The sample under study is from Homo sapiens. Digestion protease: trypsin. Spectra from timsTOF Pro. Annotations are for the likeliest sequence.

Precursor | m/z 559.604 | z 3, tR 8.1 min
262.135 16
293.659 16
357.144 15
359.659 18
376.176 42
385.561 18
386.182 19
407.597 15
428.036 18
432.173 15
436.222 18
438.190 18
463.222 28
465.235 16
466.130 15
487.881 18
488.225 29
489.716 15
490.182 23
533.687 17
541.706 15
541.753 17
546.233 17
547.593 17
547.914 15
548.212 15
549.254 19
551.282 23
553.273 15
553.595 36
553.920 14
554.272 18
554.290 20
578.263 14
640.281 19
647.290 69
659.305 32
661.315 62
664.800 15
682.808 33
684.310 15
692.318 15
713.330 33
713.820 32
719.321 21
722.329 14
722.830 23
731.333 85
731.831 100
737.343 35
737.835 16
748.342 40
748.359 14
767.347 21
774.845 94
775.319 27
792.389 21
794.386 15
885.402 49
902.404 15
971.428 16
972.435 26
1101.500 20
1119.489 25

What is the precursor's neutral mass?
1675.790 Da = 3 × (m/z − 1.00728).

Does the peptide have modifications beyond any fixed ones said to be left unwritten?
Yes: deamidation on N15.

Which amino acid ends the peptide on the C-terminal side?
Lysine [K].

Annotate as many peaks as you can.
376.176  y4+
463.222  y5+ +S
661.315  y7+ +TP
748.342  y8+ +S
885.402  y9+ +H
972.435  y10+ +S
1119.489  y11+ +F
647.290  y13++ +SS
682.808  y14++ +A
731.333  y15++ +P
774.845  y16++ +S
792.389  b8+
465.235  b9++ +H
737.343  b15++
1101.500  y11-H2O+
722.329  y15-H2O++
722.830  y15-NH3++
553.595  precursor-H2O+++
553.920  precursor-NH3+++
731.831  y15++ 13C

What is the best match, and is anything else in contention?
KSPASSFSHSTPSGN(+0.98)GK
Confidence: 90%
Competing matches: none

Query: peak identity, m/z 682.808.
The peak at m/z 682.808 belongs to y14++, i.e. the last 14 residues (ASSFSHSTPSGNGK), charge 2+.

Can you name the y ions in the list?
y4, y5, y7, y8, y9, y10, y11, y13, y14, y15 and y16.